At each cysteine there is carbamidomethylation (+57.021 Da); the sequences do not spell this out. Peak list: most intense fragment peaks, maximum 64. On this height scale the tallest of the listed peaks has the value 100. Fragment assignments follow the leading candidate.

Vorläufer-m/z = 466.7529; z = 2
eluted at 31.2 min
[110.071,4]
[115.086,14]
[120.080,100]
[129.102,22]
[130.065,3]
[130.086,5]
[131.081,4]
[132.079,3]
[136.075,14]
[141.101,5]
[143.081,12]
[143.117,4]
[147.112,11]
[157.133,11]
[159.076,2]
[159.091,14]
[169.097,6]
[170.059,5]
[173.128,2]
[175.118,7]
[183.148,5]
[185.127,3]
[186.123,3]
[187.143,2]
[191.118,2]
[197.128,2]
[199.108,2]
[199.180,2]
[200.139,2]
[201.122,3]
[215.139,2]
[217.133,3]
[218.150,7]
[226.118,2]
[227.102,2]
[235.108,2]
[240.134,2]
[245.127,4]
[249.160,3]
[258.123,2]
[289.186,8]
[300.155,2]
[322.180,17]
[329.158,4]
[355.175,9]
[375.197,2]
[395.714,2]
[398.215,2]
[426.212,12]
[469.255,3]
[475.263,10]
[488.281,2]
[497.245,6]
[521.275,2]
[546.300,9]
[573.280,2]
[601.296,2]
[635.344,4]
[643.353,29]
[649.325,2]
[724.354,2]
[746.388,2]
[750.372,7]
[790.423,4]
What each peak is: 147.112 y1 +K; 218.150 y2 +A; 289.186 y3 +A; 475.263 y4 +W; 546.300 y5 +A; 643.353 y6 +P; 322.180 y6(2+); 790.423 y7 +F; 395.714 y7(2+); 143.081 b2 +AA; 129.102 y1-H2O; 130.086 y1-NH3; 200.139 y2-H2O; 201.122 y2-NH3; 115.086 a2; 141.101 internal-PA-CO; 169.097 internal-PA; 217.133 internal-FP-CO; 245.127 internal-FP; 258.123 internal-AW; 329.158 internal-AWA; 355.175 internal-PAW; 426.212 internal-PAWA; 497.245 internal-PAWAA; 120.080 imm. F; 159.091 imm. W
Ranking:
- AAFPAWAAK: 99%
Modifications: none; Molecular formula: C46H65N11O10; Theoretical neutral mass: 931.4916 Da; Precursor error: -0.4 ppm; Matched intensity: 72%; Bond coverage: 7 of 8; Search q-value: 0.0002; Measured neutral mass: 931.491 Da; Residues whose order the peaks leave open: none

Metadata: Ex vivo fecal microbiota cultured with drugs; proteins trypsin-digested; label-free nanoLC-MS/MS on C18 tip column, 1 h gradient, Orbitrap Exploris 480, DDA top-15 HCD. The proteins underwent trypsin digestion. Instrument and fragmentation method: Orbitrap Exploris 480, HCD.